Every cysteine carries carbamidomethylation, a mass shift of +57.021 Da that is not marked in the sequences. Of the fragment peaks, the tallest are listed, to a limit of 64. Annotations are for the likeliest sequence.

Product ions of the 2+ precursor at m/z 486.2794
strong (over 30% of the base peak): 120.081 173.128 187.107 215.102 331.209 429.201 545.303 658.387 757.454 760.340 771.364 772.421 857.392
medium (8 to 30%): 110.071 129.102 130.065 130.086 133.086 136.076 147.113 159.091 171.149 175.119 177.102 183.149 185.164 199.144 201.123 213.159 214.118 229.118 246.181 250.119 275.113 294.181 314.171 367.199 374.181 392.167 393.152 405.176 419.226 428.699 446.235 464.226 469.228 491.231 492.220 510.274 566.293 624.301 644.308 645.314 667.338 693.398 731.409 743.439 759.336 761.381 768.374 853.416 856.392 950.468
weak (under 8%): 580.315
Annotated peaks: 175.119 [y1], 331.209 [y3], 446.235 [y4], 545.303 [y5], 658.387 [y6], 757.454 [y7], 215.102 [b2], 314.171 [b3], 187.107 [a2]
Assignment: DVVIVDGVR (confidence 0.99)
Mods: none; Theoretical neutral mass: 970.5447 Da; Mass error: -0.5 ppm; Matched intensity: 34%; Measured neutral mass: 970.544 Da; Residues the ladder does not order: D1-V2, G7-V8

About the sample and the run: The proteins were cleaved with trypsin. Which instrument and fragmentation? LTQ Orbitrap and HCD.